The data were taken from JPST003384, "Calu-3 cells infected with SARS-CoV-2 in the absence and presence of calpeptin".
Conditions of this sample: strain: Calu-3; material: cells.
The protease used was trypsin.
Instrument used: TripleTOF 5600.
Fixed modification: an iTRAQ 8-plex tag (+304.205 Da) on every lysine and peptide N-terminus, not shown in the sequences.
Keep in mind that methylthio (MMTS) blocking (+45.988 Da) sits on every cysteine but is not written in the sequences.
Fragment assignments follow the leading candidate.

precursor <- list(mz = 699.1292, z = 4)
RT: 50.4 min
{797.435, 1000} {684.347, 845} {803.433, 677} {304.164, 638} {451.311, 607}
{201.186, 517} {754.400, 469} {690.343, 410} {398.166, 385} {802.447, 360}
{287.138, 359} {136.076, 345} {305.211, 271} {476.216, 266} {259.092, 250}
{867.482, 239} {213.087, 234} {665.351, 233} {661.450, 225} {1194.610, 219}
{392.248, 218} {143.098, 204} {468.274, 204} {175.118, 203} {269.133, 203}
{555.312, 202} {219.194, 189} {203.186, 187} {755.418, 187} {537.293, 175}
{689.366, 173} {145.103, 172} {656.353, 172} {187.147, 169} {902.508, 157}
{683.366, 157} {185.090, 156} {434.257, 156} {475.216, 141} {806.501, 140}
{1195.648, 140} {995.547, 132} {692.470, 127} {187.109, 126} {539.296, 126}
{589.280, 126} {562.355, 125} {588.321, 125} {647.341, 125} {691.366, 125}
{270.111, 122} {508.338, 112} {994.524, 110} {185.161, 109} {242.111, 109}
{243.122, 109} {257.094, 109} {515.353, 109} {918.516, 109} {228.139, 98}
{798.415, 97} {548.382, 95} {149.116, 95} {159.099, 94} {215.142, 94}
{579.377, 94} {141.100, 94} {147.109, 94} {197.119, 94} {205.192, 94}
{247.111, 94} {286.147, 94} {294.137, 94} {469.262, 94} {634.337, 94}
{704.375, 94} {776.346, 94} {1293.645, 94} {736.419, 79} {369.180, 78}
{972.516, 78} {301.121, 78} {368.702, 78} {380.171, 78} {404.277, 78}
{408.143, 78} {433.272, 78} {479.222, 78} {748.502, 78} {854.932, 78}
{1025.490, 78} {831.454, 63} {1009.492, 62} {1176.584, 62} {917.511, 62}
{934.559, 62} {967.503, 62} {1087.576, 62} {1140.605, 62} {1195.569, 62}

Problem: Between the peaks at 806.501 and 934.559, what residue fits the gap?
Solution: For a gap of 128.058, the match is glutamine (Q), with residue mass 128.059.

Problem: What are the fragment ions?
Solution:
ion	m/z
y1 +K	451.31
y2 +Q	579.38
y3 +L	692.47
y4 +N	806.50
y5 +Q	934.56
b1 +Y	468.27
b4 +AGS	683.37
b5 +A	754.40
b6 +L	867.48
b7 +Q	995.55
y2-NH3	562.36
b4-H2O	665.35
b8-H2O	1140.61
immonium Y	136.08
cleaved tag	305.21

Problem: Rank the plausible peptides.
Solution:
1. YAGSALQYEDVSTAVQNLQK | confident

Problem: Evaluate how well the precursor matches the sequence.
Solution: +2.5 ppm, based on a calculated m/z of 699.1274.

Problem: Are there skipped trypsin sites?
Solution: It has none.

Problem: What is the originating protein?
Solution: Vacuolar protein sorting-associated protein VTA1 homolog (VTA1, Q9NP79), residues 278 to 297.